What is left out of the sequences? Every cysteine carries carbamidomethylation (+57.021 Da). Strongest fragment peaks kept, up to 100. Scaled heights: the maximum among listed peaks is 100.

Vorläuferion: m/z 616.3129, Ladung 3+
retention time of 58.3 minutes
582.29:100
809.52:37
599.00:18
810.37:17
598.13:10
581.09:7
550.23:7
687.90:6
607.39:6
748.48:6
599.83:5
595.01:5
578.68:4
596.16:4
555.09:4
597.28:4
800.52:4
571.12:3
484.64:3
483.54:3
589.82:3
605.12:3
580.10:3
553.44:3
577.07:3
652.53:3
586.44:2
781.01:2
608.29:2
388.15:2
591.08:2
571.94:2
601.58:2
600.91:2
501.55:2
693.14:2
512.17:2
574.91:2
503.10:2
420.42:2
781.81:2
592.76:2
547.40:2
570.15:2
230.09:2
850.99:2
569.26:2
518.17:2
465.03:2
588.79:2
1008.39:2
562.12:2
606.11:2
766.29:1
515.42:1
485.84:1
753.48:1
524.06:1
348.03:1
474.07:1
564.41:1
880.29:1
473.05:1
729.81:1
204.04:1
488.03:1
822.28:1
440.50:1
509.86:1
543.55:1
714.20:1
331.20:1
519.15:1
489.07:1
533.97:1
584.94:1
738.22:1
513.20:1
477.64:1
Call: TKGWAASHEMGGFVAIGK
Estimated confidence: 99%
Not ruled out: -
Modified residues: none; Molecular formula: C83H127N23O23S; Precursor mass error: -1.5 ppm; Explained intensity: 24%; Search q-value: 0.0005; Observed mass: 1845.917 Da; Residues the ladder does not order: T1-K2, A6-E9, F13-V14, A15-K18
Peak assignments: y4 = 388.15, y8 = 748.48, y13++ = 652.53, y14++ = 687.90, y15++ = 781.01, y16++ = 809.52, b9++ = 484.64, b10++ = 550.23, b11++ = 578.68, b12++ = 607.39, b12-H2O++ or b6-NH3 = 598.13

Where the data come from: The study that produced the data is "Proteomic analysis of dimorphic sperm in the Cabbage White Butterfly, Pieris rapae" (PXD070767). Source species: Pieris rapae rapae. Protease: trypsin. Instrument = Orbitrap Fusion Lumos; fragmentation = CID. The fragment scans are low resolution (about ±0.5 m/z).